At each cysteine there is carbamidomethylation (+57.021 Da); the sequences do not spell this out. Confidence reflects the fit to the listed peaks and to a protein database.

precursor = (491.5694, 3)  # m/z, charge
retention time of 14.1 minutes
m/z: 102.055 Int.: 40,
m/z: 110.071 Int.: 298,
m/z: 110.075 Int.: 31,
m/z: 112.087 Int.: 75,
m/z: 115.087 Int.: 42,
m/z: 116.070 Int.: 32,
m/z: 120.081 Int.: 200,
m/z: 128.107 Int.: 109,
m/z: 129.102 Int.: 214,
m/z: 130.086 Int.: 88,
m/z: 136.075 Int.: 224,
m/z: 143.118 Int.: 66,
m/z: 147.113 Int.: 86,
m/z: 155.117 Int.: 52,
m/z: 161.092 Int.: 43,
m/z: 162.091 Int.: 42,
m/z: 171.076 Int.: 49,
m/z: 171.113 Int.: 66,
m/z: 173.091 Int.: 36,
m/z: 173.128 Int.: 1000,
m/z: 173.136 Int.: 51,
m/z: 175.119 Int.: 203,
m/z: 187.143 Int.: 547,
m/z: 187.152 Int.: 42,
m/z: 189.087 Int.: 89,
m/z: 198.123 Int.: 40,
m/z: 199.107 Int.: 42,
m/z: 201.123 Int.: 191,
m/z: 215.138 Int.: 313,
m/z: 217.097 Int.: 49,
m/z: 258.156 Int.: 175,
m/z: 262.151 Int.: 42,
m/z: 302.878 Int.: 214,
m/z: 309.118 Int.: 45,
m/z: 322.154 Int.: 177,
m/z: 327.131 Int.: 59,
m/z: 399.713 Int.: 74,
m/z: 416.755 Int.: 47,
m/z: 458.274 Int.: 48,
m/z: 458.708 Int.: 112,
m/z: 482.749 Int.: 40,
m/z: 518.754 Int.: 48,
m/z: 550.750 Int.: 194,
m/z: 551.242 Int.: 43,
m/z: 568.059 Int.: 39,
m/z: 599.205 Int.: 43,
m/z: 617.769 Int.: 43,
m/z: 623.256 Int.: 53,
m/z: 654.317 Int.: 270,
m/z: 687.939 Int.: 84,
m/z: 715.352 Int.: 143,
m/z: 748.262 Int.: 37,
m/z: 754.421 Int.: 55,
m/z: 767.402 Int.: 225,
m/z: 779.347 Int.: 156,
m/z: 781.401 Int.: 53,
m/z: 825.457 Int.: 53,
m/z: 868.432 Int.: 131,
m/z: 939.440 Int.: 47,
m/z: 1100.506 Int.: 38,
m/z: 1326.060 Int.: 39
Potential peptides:
1. TVATPSHGVWDM[Oxidation]R | 0.99
PTMs: oxidation on M12 | Formula: C63H97N19O20S | Calculated monoisotopic mass: 1471.6878 Da | Share of listed intensity explained: 40% | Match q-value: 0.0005 | Protein's organism: Mus musculus | Neutral mass: 1471.686 Da
Marked peaks: a2 = 173.128, imm H = 110.071, y1 = 175.119, y9++ = 550.750, b2 = 201.123, y2 = 322.154, y2-CH4SO = 258.156, y6 = 779.347, y6-CH4SO = 715.352, y7++ = 458.708, imm R-NH3 = 112.087, y4 = 623.256, y9-CH4SO++ = 518.754, y8-CH4SO = 939.440, y9 = 1100.506

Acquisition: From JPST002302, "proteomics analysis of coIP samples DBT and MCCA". This sample is of Mus musculus origin. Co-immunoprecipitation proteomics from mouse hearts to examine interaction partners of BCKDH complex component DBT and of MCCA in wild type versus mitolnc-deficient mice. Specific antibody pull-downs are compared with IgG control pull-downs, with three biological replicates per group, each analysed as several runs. Recorded for this sample: genotype: wild type; treatment: anti-MCCA antibody pull-down. The sample was digested using trypsin. Fragmentation was carried out by HCD, with Q Exactive as the instrument.